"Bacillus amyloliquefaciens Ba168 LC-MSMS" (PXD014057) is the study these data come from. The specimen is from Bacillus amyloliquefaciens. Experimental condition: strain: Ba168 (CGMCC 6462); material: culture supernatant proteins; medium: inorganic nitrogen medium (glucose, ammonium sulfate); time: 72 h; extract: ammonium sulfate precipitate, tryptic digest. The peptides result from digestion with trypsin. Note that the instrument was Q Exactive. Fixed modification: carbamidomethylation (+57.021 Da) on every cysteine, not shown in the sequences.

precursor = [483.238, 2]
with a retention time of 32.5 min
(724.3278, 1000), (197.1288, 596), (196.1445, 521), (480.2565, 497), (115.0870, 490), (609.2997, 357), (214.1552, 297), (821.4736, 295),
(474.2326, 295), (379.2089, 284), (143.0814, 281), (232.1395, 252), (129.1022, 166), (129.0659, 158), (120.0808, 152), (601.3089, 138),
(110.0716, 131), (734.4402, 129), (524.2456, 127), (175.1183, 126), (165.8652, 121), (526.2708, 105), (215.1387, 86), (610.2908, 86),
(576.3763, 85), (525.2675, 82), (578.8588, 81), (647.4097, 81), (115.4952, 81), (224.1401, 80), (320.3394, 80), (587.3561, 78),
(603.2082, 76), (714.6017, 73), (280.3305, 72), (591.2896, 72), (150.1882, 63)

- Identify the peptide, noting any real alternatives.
  1) QIDETFGR (confidence 0.99)

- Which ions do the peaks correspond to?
  imm. F (120.08), y1 (175.12), a2 (214.16), b2-H2O (224.14), y2 (232.14), y3 (379.21), p-H2O++ (474.23), y4 (480.26), y5-H2O (591.29), y5 (609.30), y6 (724.33)

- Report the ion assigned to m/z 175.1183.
  At m/z 175.1183 the ion is y1, which denotes the last residue (R), charge 1+.

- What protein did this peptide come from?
  Enoyl-[acyl-carrier-protein] reductase FabL (fabL, A0A9Q3QM83), residues 75 to 82.

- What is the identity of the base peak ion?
  The annotation at m/z 724.3278 is y6, which stands for the last 6 residues (DETFGR), charge 1+.